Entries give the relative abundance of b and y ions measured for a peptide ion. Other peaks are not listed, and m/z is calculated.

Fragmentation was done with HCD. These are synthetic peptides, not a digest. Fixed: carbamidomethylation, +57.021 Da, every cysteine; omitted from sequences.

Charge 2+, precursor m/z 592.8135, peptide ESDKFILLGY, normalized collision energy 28
add_peak(182.081, 639) [y_1]
add_peak(217.082, 20) [b_2]
add_peak(239.103, 999) [y_2]
add_peak(352.187, 200) [y_3]
add_peak(417.224, 20) [b_7 2+]
add_peak(460.204, 20) [b_4]
add_peak(465.271, 60) [y_4]
add_peak(607.272, 50) [b_5]
add_peak(720.356, 210) [b_6]
add_peak(833.440, 390) [b_7]
add_peak(946.524, 300) [b_8]
add_peak(968.545, 40) [y_8]
add_peak(1003.546, 130) [b_9]
add_peak(1055.577, 20) [y_9]

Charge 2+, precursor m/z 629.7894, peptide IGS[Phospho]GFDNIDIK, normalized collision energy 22
add_peak(147.113, 400) [y_1]
add_peak(171.113, 270) [b_2]
add_peak(260.197, 999) [y_2]
add_peak(338.111, 230) [b_3]
add_peak(375.224, 370) [y_3]
add_peak(488.308, 100) [y_4]
add_peak(542.201, 100) [b_5]
add_peak(544.737, 80) [y_9 2+]
add_peak(573.247, 110) [y_10 2+]
add_peak(602.351, 210) [y_5]
add_peak(657.228, 200) [b_6]
add_peak(717.378, 519) [y_6]
add_peak(771.271, 70) [b_7]
add_peak(864.446, 210) [y_7]
add_peak(884.355, 130) [b_8]
add_peak(921.468, 380) [y_8]
add_peak(999.382, 709) [b_9]
add_peak(1088.466, 240) [y_9]
add_peak(1112.466, 170) [b_10]
add_peak(1145.487, 549) [y_10]

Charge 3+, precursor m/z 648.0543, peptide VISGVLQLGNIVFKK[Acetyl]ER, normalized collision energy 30
add_peak(175.119, 30) [y_1]
add_peak(213.160, 260) [b_2]
add_peak(300.192, 30) [b_3]
add_peak(304.162, 20) [y_2]
add_peak(357.213, 100) [b_4]
add_peak(456.282, 40) [b_5]
add_peak(474.267, 50) [y_3]
add_peak(538.317, 10) [y_8 2+]
add_peak(566.827, 100) [y_9 2+]
add_peak(602.362, 40) [y_4]
add_peak(623.369, 130) [y_10 2+]
add_peak(687.399, 150) [y_11 2+]
add_peak(743.941, 340) [y_12 2+]
add_peak(749.430, 100) [y_5]
add_peak(793.475, 60) [y_13 2+]
add_peak(821.986, 150) [y_14 2+]
add_peak(848.499, 120) [y_6]
add_peak(865.502, 999) [y_15 2+]
add_peak(922.044, 50) [y_16 2+]
add_peak(961.583, 40) [y_7]
add_peak(1075.626, 30) [y_8]
add_peak(1132.647, 160) [y_9]
add_peak(1245.731, 100) [y_10]
add_peak(1373.790, 30) [y_11]

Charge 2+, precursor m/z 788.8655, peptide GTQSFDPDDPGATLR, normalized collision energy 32
add_peak(159.076, 30) [b_2]
add_peak(175.119, 40) [y_1]
add_peak(287.135, 40) [b_3]
add_peak(288.203, 20) [y_2]
add_peak(374.167, 80) [b_4]
add_peak(389.251, 40) [y_3]
add_peak(471.238, 50) [y_9 2+]
add_peak(517.309, 20) [y_5]
add_peak(521.235, 10) [b_5]
add_peak(614.362, 999) [y_6]
add_peak(636.262, 30) [b_6]
add_peak(729.389, 120) [y_7]
add_peak(844.416, 30) [y_8]
add_peak(941.469, 709) [y_9]
add_peak(1056.496, 210) [y_10]
add_peak(1203.564, 90) [y_11]
add_peak(1290.596, 110) [y_12]